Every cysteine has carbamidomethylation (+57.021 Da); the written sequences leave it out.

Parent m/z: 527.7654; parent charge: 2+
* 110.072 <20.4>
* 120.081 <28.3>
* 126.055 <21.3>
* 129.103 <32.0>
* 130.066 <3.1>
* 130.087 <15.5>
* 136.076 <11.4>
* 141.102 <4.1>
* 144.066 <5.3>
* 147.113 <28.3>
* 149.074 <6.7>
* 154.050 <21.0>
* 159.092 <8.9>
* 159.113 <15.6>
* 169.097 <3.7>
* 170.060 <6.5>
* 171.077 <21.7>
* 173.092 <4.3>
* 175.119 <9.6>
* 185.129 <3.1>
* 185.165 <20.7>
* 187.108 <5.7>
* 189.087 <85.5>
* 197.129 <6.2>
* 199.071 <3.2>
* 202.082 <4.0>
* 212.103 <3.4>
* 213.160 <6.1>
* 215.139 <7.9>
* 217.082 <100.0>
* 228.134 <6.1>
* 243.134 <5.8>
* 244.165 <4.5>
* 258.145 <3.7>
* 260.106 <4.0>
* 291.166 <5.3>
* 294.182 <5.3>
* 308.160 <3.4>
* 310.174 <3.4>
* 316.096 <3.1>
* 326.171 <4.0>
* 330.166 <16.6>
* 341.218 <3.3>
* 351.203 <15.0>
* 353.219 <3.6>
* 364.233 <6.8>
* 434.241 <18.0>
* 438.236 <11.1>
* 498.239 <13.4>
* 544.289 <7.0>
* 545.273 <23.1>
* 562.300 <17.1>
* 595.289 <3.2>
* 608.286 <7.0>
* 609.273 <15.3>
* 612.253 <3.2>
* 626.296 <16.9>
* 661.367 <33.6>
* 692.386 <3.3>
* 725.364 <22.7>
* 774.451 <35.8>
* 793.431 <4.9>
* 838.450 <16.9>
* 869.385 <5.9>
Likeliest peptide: SELVQM[Oxidation]GFK - very strong
Modifications: oxidation on M6; Theoretical neutral mass: 1053.5165 Da; Mass error: -0.2 ppm; Explained intensity: 66%; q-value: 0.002; Stretches of unproven order: S1-E2
Annotated peaks: 120.08 immonium F; 129.10 y1-H2O; 130.09 y1-NH3; 147.11 y1; 185.17 internal-LV-CO; 189.09 a2; 199.07 b2-H2O; 213.16 internal-LV; 215.14 internal-EL-CO; 217.08 b2; 228.13 internal-VQ; 243.13 internal-EL; 294.18 y2; 330.17 b3; 341.22 internal-LVQ; 351.20 y3; 434.24 y4-CH4SO; 498.24 y4; 562.30 y5-CH4SO; 609.27 y5-NH3; 626.30 y5; 661.37 y6-CH4SO; 725.36 y6; 774.45 y7-CH4SO; 838.45 y7

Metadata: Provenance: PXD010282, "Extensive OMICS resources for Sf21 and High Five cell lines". The study covers Spodoptera frugiperda and Trichoplusia ni. Recorded for this sample: strain: Sf21; material: cells; extract: tryptic peptides, high pH reversed-phase prefractionated; method: MaxQuant Andromeda peak list, HCD FTMS. The enzyme used for digestion was trypsin. Fragments with a clear isotope pattern were recalculated as singly charged ions.